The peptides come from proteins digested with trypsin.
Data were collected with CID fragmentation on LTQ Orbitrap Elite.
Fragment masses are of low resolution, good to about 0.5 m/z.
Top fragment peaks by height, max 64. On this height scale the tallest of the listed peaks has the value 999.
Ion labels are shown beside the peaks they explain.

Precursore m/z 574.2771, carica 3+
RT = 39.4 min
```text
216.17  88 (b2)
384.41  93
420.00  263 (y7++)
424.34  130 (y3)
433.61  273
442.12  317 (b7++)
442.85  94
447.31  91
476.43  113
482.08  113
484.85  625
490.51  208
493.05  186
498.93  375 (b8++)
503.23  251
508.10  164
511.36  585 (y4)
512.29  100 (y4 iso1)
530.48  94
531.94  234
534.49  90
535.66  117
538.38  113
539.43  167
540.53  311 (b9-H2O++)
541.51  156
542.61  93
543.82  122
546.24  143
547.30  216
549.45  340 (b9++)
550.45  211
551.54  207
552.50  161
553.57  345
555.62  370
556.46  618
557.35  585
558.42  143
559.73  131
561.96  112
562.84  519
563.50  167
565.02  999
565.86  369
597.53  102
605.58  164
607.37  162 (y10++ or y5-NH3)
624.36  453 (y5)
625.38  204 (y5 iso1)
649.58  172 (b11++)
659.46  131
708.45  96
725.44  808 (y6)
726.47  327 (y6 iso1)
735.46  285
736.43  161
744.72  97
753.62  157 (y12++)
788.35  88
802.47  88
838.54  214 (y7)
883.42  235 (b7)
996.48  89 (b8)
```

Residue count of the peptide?
Residue count: 14.

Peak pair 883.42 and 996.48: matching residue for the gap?
The distance between the peaks is 113.06, which fits the residue mass of leucine or isoleucine (L/I), 113.08.

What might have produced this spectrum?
{"SKEYNNM(ox)ITLSYNK": "secure, 99%"}

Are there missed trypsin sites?
1, on the C-terminal side of K2.

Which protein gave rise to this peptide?
Peptidoglycan-binding exported protein (SAMEA1402366_02389, A0AB74R4Y5), residues 120 to 133 (not unique: other genes encoding it, 2).

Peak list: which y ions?
y3, y4, y5, y6, y7 and y12.